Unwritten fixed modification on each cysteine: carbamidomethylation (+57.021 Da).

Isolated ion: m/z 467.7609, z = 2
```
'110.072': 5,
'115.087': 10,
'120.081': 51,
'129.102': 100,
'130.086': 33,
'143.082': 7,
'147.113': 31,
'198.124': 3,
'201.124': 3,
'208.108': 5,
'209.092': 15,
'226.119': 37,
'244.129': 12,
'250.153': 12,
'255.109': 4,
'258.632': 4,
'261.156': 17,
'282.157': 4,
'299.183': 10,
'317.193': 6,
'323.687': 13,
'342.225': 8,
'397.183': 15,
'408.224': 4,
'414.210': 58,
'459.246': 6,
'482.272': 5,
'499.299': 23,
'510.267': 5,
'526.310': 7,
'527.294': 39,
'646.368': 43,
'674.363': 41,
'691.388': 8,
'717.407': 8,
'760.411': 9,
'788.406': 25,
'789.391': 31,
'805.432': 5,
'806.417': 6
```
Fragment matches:
129.10 y1-H2O
414.21 b4
120.08 F immonium
646.37 a6
674.36 b6
527.29 b5
130.09 y1-NH3
147.11 y1
788.41 b7
499.30 a5
261.16 y2
397.18 b4-NH3
244.13 y2-NH3
115.09 a2
299.18 b3
760.41 a7
143.08 b2
459.25 precursor-NH3 2+
510.27 b5-NH3
282.16 b3-NH3
408.22 y3
Possible identities:
#1 AARDIFNK | 99%
Mods: none
Calculated monoisotopic mass: 933.5032 Da
Intensity explained: 75%
Backbone bonds with an ion: 6 of 7
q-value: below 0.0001
Observed mass: 933.507 Da

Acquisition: Taxon: Mus musculus. Recorded for this sample: fraction: SAX fraction pH 11. The protein sample was treated with trypsin for digestion. Fragmented by HCD.